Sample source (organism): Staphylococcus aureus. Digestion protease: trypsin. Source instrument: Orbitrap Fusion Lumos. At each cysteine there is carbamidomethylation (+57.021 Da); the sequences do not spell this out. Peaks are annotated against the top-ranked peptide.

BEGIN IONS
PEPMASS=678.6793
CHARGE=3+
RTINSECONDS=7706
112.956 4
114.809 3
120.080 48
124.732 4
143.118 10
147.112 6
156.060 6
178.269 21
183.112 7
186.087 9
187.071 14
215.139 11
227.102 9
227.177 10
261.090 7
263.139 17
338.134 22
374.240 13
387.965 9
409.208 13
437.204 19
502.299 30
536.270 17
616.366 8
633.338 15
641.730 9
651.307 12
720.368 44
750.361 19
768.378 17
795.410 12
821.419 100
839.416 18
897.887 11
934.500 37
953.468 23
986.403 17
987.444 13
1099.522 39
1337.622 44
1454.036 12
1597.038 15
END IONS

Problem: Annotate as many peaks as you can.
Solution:
ion	m/z
y8	821.42
Imm-F	120.08
y7	720.37
y9	934.50
y5	502.30
b9	953.47
b3-H2O	338.13
b4-H2O	437.20
b7-H2O	750.36
b8	839.42
b7	768.38
b5-H2O	536.27
y6	633.34
y3	374.24
b6-H2O	651.31
int LT	215.14
int AN	186.09
b2	227.10
y1	147.11

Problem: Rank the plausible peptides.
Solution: EPEVVDVANFLTSMGANIK (99%)